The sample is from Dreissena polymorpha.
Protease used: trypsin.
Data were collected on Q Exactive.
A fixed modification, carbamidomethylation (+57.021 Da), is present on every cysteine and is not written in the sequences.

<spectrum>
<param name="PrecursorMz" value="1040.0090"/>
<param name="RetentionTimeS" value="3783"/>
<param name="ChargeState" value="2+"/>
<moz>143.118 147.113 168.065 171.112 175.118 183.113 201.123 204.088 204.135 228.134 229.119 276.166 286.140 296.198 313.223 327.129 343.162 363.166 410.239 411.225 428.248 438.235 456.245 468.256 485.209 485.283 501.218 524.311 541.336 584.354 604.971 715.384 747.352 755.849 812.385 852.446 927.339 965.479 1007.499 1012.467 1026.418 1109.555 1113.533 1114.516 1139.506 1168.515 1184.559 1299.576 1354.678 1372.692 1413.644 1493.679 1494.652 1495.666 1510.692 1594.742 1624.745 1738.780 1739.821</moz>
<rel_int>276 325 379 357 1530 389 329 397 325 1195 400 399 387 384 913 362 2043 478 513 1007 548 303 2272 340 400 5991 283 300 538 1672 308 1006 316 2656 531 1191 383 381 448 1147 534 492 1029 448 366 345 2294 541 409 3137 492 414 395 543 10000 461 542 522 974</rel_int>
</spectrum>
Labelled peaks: y1 +R 175.118 | y4 +PNV 485.283 | y5 +V 584.354 | y6 +M 715.384 | y7 +H 852.446 | y8 +C 1012.467 | y9 +T 1113.533 | y10 +A 1184.559 | y11 +D 1299.576 | y12 +N 1413.644 | y13 +P 1510.692 | y13^2 755.849 | y14^2 +L 812.385 | y15 +D 1738.780 | b2 +LG 171.112 | b3 +G 228.134 | b5 +ID 456.245 | b14 1495.666 | b15 +V 1594.742 | y4-NH3 468.256 | y13-NH3 1493.679 | b5-H2O 438.235 | a2 143.118 | a5 428.248 | internal-ID-CO 201.123 | internal-ID 229.119 | internal-GID 286.140 | internal-PND 327.129 | internal-GGID 343.162 | internal-VPNV 410.239
Best candidate: LGGIDLPNDATCHMVPNVR
ID confidence: 0.99
Alternatives: -
Formula: C87H143N27O28S2; Monoisotopic mass: 2078.0037 Da; Cleavages seen: 15 of 18; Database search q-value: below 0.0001; Protein match: Integrin beta (DPMN_058430, A0A9D4C1R3); Organism: Dreissena polymorpha; Observed mass: 2078.003 Da; Residues whose order the peaks leave open: L1-G2, P16-V18